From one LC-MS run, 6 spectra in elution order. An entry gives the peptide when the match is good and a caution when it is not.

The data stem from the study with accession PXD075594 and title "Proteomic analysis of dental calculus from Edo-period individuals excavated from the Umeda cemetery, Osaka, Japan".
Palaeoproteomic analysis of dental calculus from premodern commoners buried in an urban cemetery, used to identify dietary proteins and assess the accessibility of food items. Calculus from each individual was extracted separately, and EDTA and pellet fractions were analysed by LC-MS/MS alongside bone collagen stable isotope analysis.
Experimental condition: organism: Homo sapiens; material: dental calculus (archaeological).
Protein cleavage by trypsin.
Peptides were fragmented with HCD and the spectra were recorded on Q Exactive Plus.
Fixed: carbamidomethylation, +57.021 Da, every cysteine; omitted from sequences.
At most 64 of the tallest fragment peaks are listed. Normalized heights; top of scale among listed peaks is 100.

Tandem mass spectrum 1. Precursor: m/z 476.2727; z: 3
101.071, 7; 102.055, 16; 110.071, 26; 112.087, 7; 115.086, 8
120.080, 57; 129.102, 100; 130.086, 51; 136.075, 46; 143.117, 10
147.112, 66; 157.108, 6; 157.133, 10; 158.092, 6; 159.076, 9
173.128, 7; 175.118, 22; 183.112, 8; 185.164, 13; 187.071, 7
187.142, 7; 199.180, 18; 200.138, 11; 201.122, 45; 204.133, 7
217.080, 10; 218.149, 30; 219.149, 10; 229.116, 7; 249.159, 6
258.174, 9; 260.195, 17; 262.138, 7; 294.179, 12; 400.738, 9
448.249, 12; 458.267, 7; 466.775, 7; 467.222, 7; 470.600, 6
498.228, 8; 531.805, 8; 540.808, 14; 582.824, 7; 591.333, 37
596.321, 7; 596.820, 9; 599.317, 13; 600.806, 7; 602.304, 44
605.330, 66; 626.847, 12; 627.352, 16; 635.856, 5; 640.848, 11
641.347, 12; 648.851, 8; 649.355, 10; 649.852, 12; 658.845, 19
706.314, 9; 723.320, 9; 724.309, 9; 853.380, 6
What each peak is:
- y1-H2O, 129.102
- y1, 147.112
- b10++, 605.330
- y1-NH3, 130.086
- y2-NH3, 201.122
- y2, 218.149
- imm. E, 102.055
- y11-H2O++ 13C, 627.352
- b9++, 540.808
- y11-H2O++, 626.847
- b11++ 13C, 641.347
- b11++, 640.848
- y2-H2O, 200.138
- b10-NH3++, 596.820
- b9-H2O++, 531.805
- b4, 498.228
- imm. R-NH3, 112.087
- b10-H2O++, 596.321
- y11++, 635.856
Top candidate: RPQ[Deamidated]DRILLSEAK (0.75)

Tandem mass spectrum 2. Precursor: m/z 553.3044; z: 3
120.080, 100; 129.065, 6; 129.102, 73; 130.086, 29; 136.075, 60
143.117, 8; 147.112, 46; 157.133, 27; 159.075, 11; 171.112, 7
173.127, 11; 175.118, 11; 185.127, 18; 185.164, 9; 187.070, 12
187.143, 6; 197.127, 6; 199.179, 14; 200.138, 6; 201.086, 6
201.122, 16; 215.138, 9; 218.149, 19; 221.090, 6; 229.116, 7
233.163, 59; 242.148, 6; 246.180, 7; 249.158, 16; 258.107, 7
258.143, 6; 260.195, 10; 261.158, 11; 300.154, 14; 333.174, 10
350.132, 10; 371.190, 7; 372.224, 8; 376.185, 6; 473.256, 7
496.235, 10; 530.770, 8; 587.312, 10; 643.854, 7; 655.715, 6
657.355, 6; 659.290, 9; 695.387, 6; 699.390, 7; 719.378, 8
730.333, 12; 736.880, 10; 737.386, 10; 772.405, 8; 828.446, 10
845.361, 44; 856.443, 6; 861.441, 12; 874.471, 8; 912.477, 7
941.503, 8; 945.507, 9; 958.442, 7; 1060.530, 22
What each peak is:
- y1-H2O, 129.102
- y1, 147.112
- y1-NH3, 130.086
- a2, 157.133
- y11, 1060.530
- b2, 185.127
- internal-GEL, 300.154
- y2, 260.195
- y15++ 13C, 737.386
- y12++, 587.312
- y15++, 736.880
- y10, 945.507
- y9, 874.471
- y16++, 772.405
- y11++, 530.770
- y10++, 473.256
- internal-AGE, 258.107
- b4, 371.190
- y13++, 643.854
- b3, 242.148
Top candidate: LAGELIDASEGRGGALK selected as M+1 (0.99)
PTMs: none

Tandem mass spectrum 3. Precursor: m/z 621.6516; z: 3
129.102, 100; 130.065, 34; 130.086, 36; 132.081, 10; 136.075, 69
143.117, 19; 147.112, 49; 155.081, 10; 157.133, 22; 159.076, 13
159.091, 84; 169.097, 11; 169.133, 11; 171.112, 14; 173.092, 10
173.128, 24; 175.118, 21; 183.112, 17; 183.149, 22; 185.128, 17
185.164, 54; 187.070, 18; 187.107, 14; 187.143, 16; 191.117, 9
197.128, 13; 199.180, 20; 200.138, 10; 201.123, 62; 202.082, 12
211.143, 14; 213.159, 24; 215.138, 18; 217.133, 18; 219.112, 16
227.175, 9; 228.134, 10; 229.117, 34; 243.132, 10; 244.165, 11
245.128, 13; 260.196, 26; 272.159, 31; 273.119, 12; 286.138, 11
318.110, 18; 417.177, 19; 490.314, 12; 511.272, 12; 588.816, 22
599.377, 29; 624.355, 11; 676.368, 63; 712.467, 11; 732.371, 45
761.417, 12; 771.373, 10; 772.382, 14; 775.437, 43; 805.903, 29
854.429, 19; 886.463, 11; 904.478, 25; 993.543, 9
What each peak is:
- y1-H2O, 129.102
- imm. W, 159.091
- y6, 676.368
- a2, 185.164
- y1, 147.112
- y7, 775.437
- y1-NH3, 130.086
- y2, 260.196
- y8, 904.478
- b2, 213.159
- internal-TWE, 417.177
- internal-GEM, 318.110
- b8, 772.382
- internal-SNA, 273.119
- y8-H2O, 886.463
- internal-EVG, 286.138
Top candidate: IVSNAADTWEVGEMVIK selected as M+1 (0.99)
PTMs: none

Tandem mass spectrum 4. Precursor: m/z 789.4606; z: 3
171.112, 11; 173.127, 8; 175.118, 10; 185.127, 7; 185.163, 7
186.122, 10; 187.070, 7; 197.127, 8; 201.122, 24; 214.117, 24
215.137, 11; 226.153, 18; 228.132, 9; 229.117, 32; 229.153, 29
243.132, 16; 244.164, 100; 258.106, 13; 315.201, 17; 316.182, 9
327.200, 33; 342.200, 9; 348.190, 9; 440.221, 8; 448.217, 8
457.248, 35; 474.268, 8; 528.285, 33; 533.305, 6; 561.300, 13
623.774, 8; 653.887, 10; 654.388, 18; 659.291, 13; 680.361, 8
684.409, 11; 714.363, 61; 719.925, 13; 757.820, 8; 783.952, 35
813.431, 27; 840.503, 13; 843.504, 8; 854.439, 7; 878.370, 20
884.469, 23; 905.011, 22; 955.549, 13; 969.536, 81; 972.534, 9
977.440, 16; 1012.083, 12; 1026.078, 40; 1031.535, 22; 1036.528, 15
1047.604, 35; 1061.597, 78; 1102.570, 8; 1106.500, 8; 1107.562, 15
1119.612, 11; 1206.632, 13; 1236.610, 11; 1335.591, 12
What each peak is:
- y2, 244.164
- b19++, 969.536
- b21++, 1061.597
- b20++, 1026.078
- b16++, 783.952
- b18++, 905.011
- y2-H2O, 226.153
- y3, 315.201
- b15++, 719.925
- b17++, 840.503
- b2, 171.112
- b14++, 684.409
- b11-NH3++, 533.305
Top candidate: LGRAAISRGSLATLAQLEELAPK selected as M+1 (0.90)
PTMs: none

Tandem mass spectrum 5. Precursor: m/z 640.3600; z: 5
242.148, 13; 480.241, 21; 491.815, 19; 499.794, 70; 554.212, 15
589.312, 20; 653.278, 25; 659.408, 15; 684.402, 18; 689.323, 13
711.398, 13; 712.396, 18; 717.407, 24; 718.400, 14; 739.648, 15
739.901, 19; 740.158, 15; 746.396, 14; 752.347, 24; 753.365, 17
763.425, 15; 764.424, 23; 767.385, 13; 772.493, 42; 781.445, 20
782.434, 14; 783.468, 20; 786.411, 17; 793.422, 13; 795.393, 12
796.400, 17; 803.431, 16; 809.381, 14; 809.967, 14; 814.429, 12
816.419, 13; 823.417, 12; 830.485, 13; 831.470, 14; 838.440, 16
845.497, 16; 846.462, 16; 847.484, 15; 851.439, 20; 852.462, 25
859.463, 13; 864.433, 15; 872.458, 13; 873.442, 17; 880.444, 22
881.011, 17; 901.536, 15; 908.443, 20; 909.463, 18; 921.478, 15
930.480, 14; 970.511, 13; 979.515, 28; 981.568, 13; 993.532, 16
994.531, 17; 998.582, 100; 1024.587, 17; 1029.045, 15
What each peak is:
- y9, 998.582
- y9++, 499.794
- y6, 717.407
- y5, 589.312
- y17++, 881.011
- y20++, 1024.587
- y16++, 845.497
- y8, 901.536
- y15++, 809.967
- b3, 242.148
- y9-NH3, 981.568
- y7, 830.485
Top candidate: AAVDSDVHVVGVSSLAAGHLTLVPALKEELAK selected as M+1 (0.90)
PTMs: none

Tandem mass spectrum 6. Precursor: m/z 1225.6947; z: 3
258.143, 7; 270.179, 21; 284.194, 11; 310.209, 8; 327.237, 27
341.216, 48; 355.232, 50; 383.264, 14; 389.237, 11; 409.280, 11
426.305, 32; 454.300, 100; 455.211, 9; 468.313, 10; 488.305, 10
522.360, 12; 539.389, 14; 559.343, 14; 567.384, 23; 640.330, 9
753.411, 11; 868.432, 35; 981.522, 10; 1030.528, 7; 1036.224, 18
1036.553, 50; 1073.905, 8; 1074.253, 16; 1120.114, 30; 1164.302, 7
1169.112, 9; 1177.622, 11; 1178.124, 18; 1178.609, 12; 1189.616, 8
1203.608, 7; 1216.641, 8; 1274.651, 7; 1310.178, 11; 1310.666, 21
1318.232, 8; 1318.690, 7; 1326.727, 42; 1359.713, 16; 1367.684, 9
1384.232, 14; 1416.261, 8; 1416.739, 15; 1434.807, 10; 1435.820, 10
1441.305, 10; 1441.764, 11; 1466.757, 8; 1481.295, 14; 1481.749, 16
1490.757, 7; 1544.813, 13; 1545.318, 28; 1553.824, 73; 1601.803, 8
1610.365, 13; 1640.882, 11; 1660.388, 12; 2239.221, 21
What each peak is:
- b5, 454.300
- y30++, 1553.824
- b4, 355.232
- y26++, 1326.727
- a5, 426.305
- y22++, 1120.114
- y30-NH3++, 1545.318
- a4, 327.237
- b6, 567.384
- y22, 2239.221
- internal-GLV, 270.179
- y23++ 13C, 1178.124
- a6, 539.389
- y5, 559.343
- y27++, 1384.232
- internal-IGLV, 383.264
- y30-H2O++, 1544.813
- y31++, 1610.365
- y3, 389.237
- internal-IGL, 284.194
- y16, 1640.882
- y23++, 1177.622
- y4, 488.305
- b14 13C, 1435.820
- b14, 1434.807
- y23-NH3++, 1169.112
- internal-PELN[Deamidated], 455.211
- internal-PELN[Deamidated]GK, 640.330
- internal-VIP, 310.209
- y2-H2O, 258.143
Top candidate: AIGLVIPELN[Deamidated]GKLDGSAQRVPTPTGSVTELVAVLEK selected as M+2 (0.90)
PTMs: deamidation on N10